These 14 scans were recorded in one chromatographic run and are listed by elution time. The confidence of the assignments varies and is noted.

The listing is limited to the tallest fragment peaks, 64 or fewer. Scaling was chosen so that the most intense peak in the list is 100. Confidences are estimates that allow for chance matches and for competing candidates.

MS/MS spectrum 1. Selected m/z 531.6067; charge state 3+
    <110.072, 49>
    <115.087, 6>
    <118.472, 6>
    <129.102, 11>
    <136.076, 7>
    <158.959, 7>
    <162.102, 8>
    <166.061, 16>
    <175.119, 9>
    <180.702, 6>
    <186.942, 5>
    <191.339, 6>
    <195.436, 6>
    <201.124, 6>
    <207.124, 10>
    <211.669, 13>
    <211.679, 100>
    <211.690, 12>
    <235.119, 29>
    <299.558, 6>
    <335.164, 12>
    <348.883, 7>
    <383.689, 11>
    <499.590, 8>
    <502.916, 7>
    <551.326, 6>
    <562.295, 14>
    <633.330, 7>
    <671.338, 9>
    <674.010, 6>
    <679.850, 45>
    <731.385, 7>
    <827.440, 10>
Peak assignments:
mz,ion
110.072,imm. H
175.119,y1
207.124,a2
235.119,b2
383.689,b6++
562.295,y6
633.330,y7
671.338,y13-NH3++
679.850,y13++
827.440,y9
Hits:
1) PHFNRNPPASAAASR (0.85)
Modifications: none; Explained intensity: 41%; Measured neutral mass: 1591.798 Da; Residues whose order the peaks leave open: P1-H2, F3-N6, S10-S14

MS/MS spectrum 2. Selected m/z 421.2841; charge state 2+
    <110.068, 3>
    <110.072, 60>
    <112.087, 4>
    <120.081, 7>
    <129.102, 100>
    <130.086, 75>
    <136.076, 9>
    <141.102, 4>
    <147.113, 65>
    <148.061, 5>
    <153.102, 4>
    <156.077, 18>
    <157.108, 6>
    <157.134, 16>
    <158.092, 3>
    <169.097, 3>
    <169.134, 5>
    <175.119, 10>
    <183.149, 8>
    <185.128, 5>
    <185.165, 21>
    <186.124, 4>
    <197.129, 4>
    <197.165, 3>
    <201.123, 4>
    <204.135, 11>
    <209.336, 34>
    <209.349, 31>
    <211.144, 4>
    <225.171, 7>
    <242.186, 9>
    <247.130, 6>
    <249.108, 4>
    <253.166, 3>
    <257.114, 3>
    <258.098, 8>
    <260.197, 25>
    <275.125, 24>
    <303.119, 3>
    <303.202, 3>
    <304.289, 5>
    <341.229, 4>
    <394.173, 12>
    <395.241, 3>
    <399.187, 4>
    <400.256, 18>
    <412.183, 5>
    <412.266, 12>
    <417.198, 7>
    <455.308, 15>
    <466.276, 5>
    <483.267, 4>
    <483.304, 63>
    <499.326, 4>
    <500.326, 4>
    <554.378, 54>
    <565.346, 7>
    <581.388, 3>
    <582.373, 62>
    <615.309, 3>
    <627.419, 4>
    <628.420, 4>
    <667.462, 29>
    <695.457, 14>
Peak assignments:
mz,ion
112.087,imm. R-NH3
129.102,y1-H2O
130.086,y1-NH3
147.113,y1
242.186,y2-H2O
253.166,b2-NH3
260.197,y2
341.229,b3
395.241,b4-NH3
412.266,b4
455.308,a5
466.276,b5-NH3
483.304,b5
554.378,a6
565.346,b6-NH3
582.373,b6
667.462,a7
695.457,b7
Hits:
1) RLAAAVLK (0.90)
Modifications: none; Explained intensity: 57%; Measured neutral mass: 840.554 Da; Residues whose order the peaks leave open: R1-A3
Further peaks fit a co-eluting peptide: VIKVPVGK/2 at m/z 420.29, with y2 204.135, y3 303.202, y4 400.256, y5 499.326, y6 627.419

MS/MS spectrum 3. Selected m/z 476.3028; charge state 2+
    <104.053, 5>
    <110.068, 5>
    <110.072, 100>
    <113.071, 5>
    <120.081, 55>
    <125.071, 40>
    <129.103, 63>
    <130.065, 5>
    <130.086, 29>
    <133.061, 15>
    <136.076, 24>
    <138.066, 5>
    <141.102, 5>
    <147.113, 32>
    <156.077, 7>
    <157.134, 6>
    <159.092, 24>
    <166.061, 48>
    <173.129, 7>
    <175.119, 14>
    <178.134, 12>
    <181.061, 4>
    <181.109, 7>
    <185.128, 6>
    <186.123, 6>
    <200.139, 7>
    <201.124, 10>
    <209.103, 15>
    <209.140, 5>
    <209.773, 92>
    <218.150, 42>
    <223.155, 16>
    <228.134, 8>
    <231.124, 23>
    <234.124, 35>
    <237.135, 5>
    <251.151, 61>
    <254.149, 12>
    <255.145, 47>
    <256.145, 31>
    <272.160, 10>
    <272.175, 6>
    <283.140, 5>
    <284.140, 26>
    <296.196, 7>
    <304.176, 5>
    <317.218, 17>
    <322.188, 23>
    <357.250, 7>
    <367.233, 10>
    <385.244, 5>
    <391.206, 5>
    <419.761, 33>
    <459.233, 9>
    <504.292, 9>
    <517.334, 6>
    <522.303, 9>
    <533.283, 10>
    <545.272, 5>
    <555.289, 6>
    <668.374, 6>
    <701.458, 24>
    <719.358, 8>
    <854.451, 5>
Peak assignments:
mz,ion
110.072,imm. H
129.103,y1-H2O
130.086,y1-NH3
147.113,y1
200.139,y2-H2O
201.124,y2-NH3
218.150,y2
223.155,a2
251.151,b2
254.149,internal-ALS-H2O
272.160,internal-ALS
304.176,b3-H2O
317.218,y3
322.188,b3
385.244,internal-ALSI
419.761,y8++
504.292,b5-H2O
517.334,y5
522.303,b5
701.458,y7
Hits:
1) IHALSIVAK (0.99)
Modifications: none; Explained intensity: 43%; Source protein: BolA family transcriptional regulator (A0A1I8H8C6); Measured neutral mass: 950.591 Da; Residues whose order the peaks leave open: none

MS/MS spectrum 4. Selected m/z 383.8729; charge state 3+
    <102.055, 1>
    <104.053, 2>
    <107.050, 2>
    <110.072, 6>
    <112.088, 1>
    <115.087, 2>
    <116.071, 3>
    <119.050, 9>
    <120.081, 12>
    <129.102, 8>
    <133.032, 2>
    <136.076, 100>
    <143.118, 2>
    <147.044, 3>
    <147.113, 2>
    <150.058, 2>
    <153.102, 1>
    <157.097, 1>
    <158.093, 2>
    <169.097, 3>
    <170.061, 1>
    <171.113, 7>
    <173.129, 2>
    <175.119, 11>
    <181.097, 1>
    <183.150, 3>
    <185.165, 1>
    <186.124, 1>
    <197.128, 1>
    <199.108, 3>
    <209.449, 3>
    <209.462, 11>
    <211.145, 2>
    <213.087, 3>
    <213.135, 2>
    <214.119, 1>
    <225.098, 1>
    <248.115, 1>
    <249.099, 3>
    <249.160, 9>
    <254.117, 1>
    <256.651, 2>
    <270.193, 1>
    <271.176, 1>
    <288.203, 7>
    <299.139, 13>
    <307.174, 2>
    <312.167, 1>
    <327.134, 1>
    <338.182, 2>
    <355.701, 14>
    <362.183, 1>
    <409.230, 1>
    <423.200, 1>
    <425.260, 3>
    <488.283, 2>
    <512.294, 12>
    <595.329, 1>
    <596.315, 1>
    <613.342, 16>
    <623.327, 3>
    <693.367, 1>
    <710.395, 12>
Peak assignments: nothing assigned
Hits: not identified
Measured neutral mass: 1148.597 Da

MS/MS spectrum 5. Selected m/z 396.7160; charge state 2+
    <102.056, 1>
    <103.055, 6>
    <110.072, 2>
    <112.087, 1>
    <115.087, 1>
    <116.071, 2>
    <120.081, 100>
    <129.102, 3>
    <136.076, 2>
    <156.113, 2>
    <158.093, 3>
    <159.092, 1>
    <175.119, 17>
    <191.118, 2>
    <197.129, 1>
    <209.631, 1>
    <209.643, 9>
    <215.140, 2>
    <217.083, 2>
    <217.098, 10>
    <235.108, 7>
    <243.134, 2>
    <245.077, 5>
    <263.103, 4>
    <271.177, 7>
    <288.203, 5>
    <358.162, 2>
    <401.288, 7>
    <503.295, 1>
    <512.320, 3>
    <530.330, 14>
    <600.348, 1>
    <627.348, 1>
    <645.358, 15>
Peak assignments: nothing assigned
Hits: no reliable match
Measured neutral mass: 791.417 Da

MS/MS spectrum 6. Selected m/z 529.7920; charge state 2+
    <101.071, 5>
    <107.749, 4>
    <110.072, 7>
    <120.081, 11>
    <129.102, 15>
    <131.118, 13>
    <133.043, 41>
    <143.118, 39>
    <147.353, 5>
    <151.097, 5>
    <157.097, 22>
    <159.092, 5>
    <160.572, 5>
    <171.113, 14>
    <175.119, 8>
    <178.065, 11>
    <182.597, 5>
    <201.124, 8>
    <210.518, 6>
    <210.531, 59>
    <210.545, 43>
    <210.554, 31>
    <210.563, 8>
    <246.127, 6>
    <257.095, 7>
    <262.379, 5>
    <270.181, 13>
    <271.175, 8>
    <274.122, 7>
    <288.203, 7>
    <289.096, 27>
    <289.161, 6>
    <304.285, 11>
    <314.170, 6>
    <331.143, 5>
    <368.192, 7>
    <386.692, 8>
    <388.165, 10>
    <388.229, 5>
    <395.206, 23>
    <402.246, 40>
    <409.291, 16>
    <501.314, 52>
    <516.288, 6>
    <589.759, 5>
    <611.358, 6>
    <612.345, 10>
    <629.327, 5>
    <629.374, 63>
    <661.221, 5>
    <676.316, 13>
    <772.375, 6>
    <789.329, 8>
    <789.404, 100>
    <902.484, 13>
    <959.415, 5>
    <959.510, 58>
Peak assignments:
mz,ion
101.071,imm. Q
129.102,a2
133.043,imm. C(cam)
143.118,internal-GL-CO
157.097,b2
171.113,internal-GL
246.127,internal-LC(+57.02)-CO
270.181,b3
274.122,internal-LC(+57.02)
289.096,internal-C(+57.02)Q
331.143,internal-GLC(+57.02)
386.692,y6-NH3++
395.206,y6++
501.314,y4
611.358,y5-H2O
612.345,y5-NH3
629.374,y5
772.375,y6-NH3
789.404,y6
902.484,y7
959.510,y8
Hits:
1) VGLC(+57.02)QRTPK (0.90)
Modifications: carbamidomethylation on C4; Explained intensity: 57%; Source protein: PINc domain-containing protein (A0A1I8FMQ3); Measured neutral mass: 1057.569 Da; Residues whose order the peaks leave open: R6-K9

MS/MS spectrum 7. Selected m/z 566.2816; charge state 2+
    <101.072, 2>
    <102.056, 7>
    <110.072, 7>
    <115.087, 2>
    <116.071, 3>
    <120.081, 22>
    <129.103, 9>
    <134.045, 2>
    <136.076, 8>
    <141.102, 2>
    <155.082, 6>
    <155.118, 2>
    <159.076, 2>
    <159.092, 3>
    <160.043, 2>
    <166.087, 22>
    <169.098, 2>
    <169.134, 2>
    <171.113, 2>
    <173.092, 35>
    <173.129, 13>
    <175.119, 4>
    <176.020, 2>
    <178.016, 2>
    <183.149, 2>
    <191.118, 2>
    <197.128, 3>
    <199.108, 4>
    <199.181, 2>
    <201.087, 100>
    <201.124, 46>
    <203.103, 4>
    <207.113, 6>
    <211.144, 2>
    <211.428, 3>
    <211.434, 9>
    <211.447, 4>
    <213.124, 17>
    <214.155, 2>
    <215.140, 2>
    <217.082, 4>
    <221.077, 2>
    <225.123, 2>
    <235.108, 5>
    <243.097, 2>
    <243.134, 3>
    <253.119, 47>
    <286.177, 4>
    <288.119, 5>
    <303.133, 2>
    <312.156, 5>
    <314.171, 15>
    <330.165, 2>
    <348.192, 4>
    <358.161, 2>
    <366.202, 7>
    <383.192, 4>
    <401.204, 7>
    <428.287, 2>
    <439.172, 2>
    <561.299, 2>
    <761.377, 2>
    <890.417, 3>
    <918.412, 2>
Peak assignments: nothing assigned
Hits: none found
Measured neutral mass: 1130.549 Da

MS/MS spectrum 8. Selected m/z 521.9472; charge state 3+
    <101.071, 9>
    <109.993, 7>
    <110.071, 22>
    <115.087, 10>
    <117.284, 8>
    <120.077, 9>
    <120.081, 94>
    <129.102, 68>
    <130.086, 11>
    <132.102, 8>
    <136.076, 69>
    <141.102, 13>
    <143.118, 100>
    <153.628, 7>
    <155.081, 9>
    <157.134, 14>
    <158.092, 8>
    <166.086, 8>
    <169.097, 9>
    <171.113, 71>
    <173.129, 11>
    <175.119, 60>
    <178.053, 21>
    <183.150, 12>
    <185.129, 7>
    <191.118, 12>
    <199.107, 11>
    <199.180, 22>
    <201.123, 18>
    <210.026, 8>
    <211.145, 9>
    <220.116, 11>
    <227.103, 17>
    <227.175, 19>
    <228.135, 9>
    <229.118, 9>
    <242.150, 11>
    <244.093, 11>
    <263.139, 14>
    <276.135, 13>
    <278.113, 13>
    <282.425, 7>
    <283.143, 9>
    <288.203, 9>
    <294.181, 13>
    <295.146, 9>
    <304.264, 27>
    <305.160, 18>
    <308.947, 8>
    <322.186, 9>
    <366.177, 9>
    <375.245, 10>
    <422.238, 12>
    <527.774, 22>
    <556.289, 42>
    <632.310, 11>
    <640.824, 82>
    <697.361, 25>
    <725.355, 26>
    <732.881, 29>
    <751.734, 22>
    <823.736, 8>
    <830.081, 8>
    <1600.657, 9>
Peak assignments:
mz,ion
120.081,imm. F
136.076,imm. Y
143.118,a2
157.134,internal-AL-CO
158.092,y1-NH3
171.113,b2
175.119,y1
183.150,internal-LP-CO
185.129,internal-AL
199.107,internal-PE-CO
211.145,internal-LP
227.103,internal-PE
228.135,internal-LN
305.160,y2-NH3
322.186,y2
527.774,y8++
556.289,y4
632.310,y10-NH3++
640.824,y10++
697.361,y11++
725.355,internal-PERLND
732.881,y12++
Hits:
1) VALPERLNDAYFR (0.98)
Modifications: none; Explained intensity: 57%; Measured neutral mass: 1562.820 Da; Residues whose order the peaks leave open: P4-E5, R6-D9, A10-Y11

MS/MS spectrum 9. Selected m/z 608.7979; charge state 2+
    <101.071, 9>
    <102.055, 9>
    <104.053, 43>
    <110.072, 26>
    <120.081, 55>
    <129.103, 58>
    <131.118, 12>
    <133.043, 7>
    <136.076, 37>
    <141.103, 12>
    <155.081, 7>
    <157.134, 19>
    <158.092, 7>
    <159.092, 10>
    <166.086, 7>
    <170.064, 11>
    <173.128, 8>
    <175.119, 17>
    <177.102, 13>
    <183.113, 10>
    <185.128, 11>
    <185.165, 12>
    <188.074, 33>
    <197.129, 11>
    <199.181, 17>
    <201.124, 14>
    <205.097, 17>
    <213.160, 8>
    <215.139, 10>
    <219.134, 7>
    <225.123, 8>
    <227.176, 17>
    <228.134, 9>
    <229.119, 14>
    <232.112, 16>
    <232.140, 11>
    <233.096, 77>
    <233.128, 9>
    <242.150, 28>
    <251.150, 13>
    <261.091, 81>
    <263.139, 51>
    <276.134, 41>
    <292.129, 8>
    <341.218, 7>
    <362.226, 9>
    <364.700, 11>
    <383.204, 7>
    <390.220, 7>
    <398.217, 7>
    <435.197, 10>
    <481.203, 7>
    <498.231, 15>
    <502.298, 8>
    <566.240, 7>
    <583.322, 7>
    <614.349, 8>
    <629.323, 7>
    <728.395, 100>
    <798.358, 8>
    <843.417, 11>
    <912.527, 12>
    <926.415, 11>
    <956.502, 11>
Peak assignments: nothing assigned
Hits: unidentified
Measured neutral mass: 1215.581 Da

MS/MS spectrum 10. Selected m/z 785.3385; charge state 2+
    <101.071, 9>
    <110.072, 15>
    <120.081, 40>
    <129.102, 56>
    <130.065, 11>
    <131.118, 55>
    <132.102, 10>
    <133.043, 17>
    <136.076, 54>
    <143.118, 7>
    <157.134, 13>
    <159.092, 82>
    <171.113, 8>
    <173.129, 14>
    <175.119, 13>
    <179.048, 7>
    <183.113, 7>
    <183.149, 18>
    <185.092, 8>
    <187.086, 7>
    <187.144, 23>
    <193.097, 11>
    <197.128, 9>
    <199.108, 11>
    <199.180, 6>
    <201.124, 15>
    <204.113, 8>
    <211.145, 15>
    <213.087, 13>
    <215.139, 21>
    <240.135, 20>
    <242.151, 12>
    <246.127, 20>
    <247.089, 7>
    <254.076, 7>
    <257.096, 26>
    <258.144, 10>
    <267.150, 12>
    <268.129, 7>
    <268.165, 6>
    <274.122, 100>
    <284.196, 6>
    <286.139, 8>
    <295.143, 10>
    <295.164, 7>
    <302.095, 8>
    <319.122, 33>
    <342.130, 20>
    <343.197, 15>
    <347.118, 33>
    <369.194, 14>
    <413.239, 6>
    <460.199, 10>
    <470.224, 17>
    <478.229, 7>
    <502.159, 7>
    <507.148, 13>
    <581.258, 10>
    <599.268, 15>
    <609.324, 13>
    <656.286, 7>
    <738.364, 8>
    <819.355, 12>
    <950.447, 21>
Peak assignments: nothing assigned
Hits: no peptide assigned
Measured neutral mass: 1568.662 Da

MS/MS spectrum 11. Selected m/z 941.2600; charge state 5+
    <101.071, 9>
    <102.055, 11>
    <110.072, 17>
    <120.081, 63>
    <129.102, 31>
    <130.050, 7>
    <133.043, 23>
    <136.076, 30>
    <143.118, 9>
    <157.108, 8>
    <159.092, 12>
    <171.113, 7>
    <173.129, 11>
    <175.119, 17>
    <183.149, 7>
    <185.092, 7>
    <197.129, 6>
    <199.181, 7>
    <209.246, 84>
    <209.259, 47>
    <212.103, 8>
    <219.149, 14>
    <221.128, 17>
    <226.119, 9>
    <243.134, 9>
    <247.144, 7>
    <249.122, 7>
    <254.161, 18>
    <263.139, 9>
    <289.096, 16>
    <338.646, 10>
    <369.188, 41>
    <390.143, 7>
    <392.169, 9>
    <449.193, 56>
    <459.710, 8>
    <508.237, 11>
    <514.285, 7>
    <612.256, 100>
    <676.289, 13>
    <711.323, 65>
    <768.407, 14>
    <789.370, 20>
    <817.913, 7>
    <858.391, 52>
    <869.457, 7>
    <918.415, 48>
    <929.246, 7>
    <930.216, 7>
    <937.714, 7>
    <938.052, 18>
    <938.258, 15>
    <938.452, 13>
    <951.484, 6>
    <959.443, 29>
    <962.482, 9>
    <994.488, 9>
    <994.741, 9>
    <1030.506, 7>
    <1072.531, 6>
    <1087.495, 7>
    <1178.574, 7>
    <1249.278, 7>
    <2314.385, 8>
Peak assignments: nothing assigned
Hits: unassigned
Measured neutral mass: 4701.264 Da

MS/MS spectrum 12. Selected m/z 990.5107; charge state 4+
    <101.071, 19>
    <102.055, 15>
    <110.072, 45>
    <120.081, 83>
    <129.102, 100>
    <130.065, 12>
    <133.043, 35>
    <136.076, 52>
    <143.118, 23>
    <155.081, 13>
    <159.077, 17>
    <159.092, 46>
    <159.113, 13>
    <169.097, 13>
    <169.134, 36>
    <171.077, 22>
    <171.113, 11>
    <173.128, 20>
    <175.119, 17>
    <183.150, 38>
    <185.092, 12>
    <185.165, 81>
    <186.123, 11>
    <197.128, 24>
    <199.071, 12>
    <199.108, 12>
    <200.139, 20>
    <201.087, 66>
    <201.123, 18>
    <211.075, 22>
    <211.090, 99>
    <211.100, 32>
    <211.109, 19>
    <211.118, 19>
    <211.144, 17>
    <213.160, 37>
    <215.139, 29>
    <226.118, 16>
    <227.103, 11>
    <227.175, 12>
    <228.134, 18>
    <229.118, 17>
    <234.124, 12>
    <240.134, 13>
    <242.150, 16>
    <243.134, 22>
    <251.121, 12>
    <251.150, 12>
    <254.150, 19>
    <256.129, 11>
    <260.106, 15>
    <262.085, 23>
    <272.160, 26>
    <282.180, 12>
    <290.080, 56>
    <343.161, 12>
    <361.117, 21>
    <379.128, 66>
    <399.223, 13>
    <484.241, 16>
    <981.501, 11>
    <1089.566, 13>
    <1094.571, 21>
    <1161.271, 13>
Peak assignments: nothing assigned
Hits: no reliable match
Measured neutral mass: 3958.014 Da

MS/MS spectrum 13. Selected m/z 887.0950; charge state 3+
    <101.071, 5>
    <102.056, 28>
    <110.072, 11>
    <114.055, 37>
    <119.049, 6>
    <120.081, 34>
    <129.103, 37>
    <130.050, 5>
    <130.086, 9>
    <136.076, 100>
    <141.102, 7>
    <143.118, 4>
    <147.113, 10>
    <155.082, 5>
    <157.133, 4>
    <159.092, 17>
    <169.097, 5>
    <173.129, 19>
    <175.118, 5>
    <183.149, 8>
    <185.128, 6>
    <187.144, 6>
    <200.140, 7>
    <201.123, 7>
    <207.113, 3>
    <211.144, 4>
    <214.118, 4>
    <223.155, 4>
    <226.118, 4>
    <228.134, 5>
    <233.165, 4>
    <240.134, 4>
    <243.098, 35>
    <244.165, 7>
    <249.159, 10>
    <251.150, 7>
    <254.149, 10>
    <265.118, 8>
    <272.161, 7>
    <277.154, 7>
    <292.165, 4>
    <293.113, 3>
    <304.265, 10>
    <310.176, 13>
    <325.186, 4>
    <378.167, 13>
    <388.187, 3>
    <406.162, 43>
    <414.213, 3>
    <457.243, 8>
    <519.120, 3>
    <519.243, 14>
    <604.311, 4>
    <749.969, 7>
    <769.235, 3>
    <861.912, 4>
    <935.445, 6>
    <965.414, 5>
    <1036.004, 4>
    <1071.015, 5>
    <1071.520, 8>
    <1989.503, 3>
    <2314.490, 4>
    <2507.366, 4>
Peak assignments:
mz,ion
102.056,imm. E
114.055,b1
120.081,imm. F
129.103,y1-H2O
130.086,y1-NH3
136.076,imm. Y
147.113,y1
157.133,internal-LA-CO
173.129,internal-SI-CO
185.128,internal-LA
201.123,internal-SI
214.118,internal-VN
243.098,b2
249.159,internal-YL-CO
254.149,internal-LAS-H2O
265.118,internal-EY-CO
272.161,internal-LAS
277.154,internal-YL
292.165,y2-H2O
293.113,internal-EY
310.176,y2
378.167,a3
406.162,b3
457.243,y3
519.243,b4
604.311,y4
861.912,y14++
935.445,y15++
965.414,y7
1071.015,y18++
1071.520,y18++ 13C
Hits:
1) (+42.01)-AEYLASIFGTEKDKVNC(+57.02)SFFYK (0.99)
Modifications: acetylation on the N-terminus and carbamidomethylation on C17; Explained intensity: 73%; Measured neutral mass: 2658.263 Da; Residues whose order the peaks leave open: A5-I7, G9-V15, N16-S18

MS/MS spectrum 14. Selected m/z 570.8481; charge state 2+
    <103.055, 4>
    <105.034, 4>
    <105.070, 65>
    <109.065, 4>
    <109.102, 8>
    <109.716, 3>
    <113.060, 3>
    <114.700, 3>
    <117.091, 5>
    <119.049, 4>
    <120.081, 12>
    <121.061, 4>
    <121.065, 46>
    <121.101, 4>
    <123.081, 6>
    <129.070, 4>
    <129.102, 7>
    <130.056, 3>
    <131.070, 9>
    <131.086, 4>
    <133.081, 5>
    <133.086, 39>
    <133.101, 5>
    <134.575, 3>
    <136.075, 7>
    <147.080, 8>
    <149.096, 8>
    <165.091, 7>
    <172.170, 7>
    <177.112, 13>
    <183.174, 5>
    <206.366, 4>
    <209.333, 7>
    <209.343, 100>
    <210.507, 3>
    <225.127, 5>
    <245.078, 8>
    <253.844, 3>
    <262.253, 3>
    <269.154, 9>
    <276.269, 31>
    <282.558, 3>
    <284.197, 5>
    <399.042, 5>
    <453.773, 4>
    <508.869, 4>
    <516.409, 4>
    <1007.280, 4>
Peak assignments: nothing assigned
Hits: not identified
Measured neutral mass: 1139.682 Da

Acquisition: The sample analysed here came from Macrostomum lignano. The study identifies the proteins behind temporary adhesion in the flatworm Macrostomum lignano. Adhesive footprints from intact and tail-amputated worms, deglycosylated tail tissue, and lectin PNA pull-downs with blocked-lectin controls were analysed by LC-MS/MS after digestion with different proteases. Conditions of this sample: strain: DV1. Digestion was done with trypsin. Fragment spectra were generated by HCD and measured on Q Exactive.